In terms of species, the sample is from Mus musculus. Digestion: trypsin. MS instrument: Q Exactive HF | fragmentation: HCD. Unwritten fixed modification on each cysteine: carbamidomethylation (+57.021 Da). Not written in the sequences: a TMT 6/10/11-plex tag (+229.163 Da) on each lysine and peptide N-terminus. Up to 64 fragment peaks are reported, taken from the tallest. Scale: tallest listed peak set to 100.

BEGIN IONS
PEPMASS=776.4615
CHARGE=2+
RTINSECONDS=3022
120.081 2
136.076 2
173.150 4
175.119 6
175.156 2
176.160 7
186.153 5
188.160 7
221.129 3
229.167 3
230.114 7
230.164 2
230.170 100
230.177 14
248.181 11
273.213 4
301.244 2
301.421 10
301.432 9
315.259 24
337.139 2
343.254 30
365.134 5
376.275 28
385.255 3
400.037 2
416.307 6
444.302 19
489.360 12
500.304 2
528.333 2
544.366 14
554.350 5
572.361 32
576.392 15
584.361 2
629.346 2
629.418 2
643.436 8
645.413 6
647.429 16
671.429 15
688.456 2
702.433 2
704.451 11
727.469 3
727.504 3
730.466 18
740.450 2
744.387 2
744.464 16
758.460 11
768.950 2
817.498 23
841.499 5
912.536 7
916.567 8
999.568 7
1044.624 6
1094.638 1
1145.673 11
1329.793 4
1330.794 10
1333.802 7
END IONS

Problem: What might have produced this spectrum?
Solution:
1) ITQVSM(+15.99)ASLK - 99%

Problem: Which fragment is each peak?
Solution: 230.17 intact tag, 315.26 a1, 343.25 b1, 376.28 y1, 416.31 a2, 444.30 b2, 489.36 y2, 544.37 a3, 554.35 b3-H2O, 572.36 b3, 576.39 y3, 629.42 y4-H2O, 643.44 a4, 647.43 y4, 671.43 b4, 730.47 a5, 740.45 b5-H2O, 744.46 prec-CH4SO²⁺, 758.46 b5, 817.50 y6-CH4SO, 841.50 b6-CH4SO, 912.54 b7-CH4SO, 916.57 y7-CH4SO, 999.57 b8-CH4SO, 1044.62 y8-CH4SO, 1145.67 y9-CH4SO

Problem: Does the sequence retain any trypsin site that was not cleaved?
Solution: The peptide contains none.

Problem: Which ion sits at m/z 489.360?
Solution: The peak at m/z 489.360 is assigned to y2, which represents the last 2 residues (LK), charge 1+.